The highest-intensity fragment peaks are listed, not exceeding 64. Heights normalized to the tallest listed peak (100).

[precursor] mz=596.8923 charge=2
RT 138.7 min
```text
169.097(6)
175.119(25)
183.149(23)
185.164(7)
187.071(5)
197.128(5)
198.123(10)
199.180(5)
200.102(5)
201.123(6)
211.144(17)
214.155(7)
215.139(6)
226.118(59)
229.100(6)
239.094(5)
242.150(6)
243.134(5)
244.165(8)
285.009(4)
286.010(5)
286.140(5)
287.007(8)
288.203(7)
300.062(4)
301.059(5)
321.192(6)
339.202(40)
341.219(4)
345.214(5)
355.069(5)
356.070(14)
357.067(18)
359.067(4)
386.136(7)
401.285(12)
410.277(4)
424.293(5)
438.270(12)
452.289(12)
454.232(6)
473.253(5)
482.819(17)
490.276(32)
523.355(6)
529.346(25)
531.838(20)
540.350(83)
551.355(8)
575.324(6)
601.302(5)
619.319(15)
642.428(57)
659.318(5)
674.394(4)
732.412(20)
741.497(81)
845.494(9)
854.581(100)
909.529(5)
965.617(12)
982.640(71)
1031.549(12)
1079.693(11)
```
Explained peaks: y1 175.119; y2 288.203; y3 401.285; y4 529.346; y5 642.428; y6 741.497; y7 854.581; y8 982.640; y9 1079.693; y9(2+) 540.350; b2 211.144; b3 339.202; b4 452.289; b5 551.355; y8-NH3 965.617; y9-NH3(2+) 531.838; b3-H2O 321.192; a2 183.149; a4 424.293; internal PQ-CO 198.123; internal QL-CO 214.155; internal PQ 226.118; internal QL 242.150; internal QLV 341.219; internal PQLV 438.270
Best match: LPQLVLQLLR (very high)
Formula: C56H101N15O13; Calculated mass: 1191.7703 Da; Mass error: -0.2 ppm; Share of listed intensity explained: 70%; Bond coverage: 9 of 9; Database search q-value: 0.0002; Protein: Flagellin (flaA, O67803); Organism: Aquifex aeolicus; Termini: one end was not made by the enzyme

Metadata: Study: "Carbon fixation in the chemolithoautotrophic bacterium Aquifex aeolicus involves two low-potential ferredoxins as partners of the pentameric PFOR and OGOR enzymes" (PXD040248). Organism: Aquifex aeolicus. Experimental condition: strain: VF5; material: cells; medium: SME mineral medium with thiosulfate under H2/CO2; time: late exponential phase; extract: total protein extract (5% SDS), S-Trap digestion. Peptides were produced with trypsin as the protease. Recorded with HCD fragmentation (instrument: Q Exactive).